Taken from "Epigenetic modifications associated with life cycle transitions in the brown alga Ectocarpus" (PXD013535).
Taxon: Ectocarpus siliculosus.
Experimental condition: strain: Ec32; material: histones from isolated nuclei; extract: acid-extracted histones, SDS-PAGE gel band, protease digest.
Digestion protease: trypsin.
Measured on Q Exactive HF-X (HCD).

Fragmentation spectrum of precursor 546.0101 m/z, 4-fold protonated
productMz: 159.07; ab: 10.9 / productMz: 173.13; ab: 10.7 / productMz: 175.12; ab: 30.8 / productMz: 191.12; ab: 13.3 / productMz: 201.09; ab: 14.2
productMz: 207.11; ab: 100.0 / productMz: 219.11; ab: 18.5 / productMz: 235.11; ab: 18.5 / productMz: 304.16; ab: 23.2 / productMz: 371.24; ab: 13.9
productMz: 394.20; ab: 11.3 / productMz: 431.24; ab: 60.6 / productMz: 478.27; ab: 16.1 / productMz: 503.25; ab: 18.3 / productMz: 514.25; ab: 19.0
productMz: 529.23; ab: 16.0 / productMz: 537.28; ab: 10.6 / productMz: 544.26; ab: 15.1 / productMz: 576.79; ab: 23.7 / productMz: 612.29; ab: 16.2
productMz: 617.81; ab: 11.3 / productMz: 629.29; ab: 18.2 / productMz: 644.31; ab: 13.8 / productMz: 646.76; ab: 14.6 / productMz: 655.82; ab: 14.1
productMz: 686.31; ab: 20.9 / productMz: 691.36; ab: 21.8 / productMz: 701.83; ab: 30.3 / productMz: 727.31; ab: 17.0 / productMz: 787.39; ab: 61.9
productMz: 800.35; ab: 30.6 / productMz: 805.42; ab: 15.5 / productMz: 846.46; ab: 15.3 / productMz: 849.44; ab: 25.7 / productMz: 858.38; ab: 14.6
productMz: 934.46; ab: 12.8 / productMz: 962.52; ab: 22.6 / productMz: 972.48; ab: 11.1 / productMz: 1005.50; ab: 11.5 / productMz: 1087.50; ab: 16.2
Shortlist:
#1 RLDEDGNASAFAENTAESRK | very strong
Modified residues: none; Molecular formula: C88H141N29O36; Theoretical neutral mass: 2180.0094 Da; Mass error: +0.9 ppm; Explained intensity: 23%; Cleavages seen: 9 of 19; Neutral mass: 2180.011 Da; Order not shown by the fragments: R1-D5, S9-A10, T15-K20
Peak assignments:
productMz: 159.07; ab: 10.9; assignment: ? / productMz: 173.13; ab: 10.7; assignment: ? / productMz: 175.12; ab: 30.8; assignment: ? / productMz: 191.12; ab: 13.3; assignment: ? / productMz: 201.09; ab: 14.2; assignment: ?
productMz: 207.11; ab: 100.0; assignment: ? / productMz: 219.11; ab: 18.5; assignment: ? / productMz: 235.11; ab: 18.5; assignment: ? / productMz: 304.16; ab: 23.2; assignment: ? / productMz: 371.24; ab: 13.9; assignment: ?
productMz: 394.20; ab: 11.3; assignment: y_7-H2O²⁺ / productMz: 431.24; ab: 60.6; assignment: ? / productMz: 478.27; ab: 16.1; assignment: ? / productMz: 503.25; ab: 18.3; assignment: y_9²⁺ / productMz: 514.25; ab: 19.0; assignment: ?
productMz: 529.23; ab: 16.0; assignment: ? / productMz: 537.28; ab: 10.6; assignment: ? / productMz: 544.26; ab: 15.1; assignment: ? / productMz: 576.79; ab: 23.7; assignment: y_10²⁺ / productMz: 612.29; ab: 16.2; assignment: ?
productMz: 617.81; ab: 11.3; assignment: ? / productMz: 629.29; ab: 18.2; assignment: b_5 / productMz: 644.31; ab: 13.8; assignment: ? / productMz: 646.76; ab: 14.6; assignment: ? / productMz: 655.82; ab: 14.1; assignment: y_12²⁺
productMz: 686.31; ab: 20.9; assignment: b_6 / productMz: 691.36; ab: 21.8; assignment: y_6 / productMz: 701.83; ab: 30.3; assignment: ? / productMz: 727.31; ab: 17.0; assignment: ? / productMz: 787.39; ab: 61.9; assignment: ?
productMz: 800.35; ab: 30.6; assignment: b_7 / productMz: 805.42; ab: 15.5; assignment: y_7 / productMz: 846.46; ab: 15.3; assignment: ? / productMz: 849.44; ab: 25.7; assignment: ? / productMz: 858.38; ab: 14.6; assignment: ?
productMz: 934.46; ab: 12.8; assignment: y_8 / productMz: 962.52; ab: 22.6; assignment: ? / productMz: 972.48; ab: 11.1; assignment: ? / productMz: 1005.50; ab: 11.5; assignment: y_9 / productMz: 1087.50; ab: 16.2; assignment: ?